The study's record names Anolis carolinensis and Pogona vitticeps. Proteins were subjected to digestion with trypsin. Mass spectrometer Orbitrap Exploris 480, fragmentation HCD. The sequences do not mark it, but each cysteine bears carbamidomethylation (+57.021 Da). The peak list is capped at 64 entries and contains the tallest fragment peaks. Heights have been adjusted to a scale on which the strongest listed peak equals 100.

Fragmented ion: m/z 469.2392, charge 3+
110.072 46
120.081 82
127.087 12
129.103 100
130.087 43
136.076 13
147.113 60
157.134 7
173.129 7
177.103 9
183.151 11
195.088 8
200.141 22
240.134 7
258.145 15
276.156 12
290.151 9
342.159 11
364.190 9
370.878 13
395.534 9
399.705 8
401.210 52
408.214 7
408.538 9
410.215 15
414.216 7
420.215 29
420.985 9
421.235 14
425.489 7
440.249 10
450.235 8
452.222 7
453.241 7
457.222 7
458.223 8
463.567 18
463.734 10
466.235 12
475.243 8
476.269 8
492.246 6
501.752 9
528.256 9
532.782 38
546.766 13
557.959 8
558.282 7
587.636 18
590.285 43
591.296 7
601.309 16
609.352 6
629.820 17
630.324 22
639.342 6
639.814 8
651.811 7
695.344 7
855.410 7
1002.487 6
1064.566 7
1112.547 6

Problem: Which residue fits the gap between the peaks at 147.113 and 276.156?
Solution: Subtraction gives 129.043, which matches the residue mass of glutamate (E) (129.043).

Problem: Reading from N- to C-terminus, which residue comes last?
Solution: K, that is, lysine.

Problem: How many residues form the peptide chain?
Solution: Length: 12 residues.

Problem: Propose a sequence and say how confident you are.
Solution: FGHGRFQTAQEK, 0.99

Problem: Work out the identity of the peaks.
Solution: 110.07 = H immonium; 120.08 = F immonium; 129.10 = y1-H2O; 130.09 = y1-NH3; 147.11 = y1; 177.10 = a2; 195.09 = int(GH); 258.15 = y2-H2O; 276.16 = y2; 342.16 = b3; 401.21 = y10+++; 408.21 = int(GHGR); 420.22 = y11+++; 457.22 = b8-H2O++; 458.22 = y4-NH3; 463.57 = p-NH3+++; 466.24 = b8++; 475.24 = y4; 501.75 = b9++; 532.78 = y9++; 558.28 = y5-H2O; 601.31 = y10++; 629.82 = y11++; 630.32 = y11++ M+1; 1002.49 = b9; 1064.57 = y9; 1112.55 = b10-H2O